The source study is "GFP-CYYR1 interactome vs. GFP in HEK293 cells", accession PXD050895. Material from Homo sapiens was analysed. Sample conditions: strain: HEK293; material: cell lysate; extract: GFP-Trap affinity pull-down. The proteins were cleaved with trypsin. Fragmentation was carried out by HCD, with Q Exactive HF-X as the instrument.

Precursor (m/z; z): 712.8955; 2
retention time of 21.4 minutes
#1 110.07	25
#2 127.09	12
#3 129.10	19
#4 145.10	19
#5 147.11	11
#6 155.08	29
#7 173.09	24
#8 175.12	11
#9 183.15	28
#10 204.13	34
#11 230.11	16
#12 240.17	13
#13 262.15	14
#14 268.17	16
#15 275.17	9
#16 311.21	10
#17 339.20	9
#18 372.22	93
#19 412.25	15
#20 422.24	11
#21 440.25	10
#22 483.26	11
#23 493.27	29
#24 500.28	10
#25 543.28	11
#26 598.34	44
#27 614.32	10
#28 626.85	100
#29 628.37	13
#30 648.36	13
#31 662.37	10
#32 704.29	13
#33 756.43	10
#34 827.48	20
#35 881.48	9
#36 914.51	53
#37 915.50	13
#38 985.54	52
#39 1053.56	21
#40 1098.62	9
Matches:
- TAGPIASAQKQPAGK [99%]
Modifications: none; Molecular formula: C61H105N19O20; Calculated mass: 1423.7783 Da; Intensity explained: 79%; Protein match: Microtubule-associated protein 4 (MAP4, P27816); Location: 977-991; Protein's organism: Homo sapiens; Stretches of unproven order: none
Peak annotations: y1-18 at 129.10, a2 at 145.10, y1 at 147.11, b2-18 at 155.08, b2 at 173.09, y2 at 204.13, b3 at 230.11, internal GPI at 268.17, y3 at 275.17, internal AGPI at 339.20, y4 at 372.22, a5 at 412.25, b5-18 at 422.24, b5 at 440.25, y5-17 at 483.26, y10(2+) at 493.27, y5 at 500.28, y12(2+) at 598.34, y13(2+) at 626.85, y6 at 628.37, y14(2+) at 662.37, y7 at 756.43, y8 at 827.48, y9 at 914.51, y10 at 985.54, b11 at 1053.56, y11 at 1098.62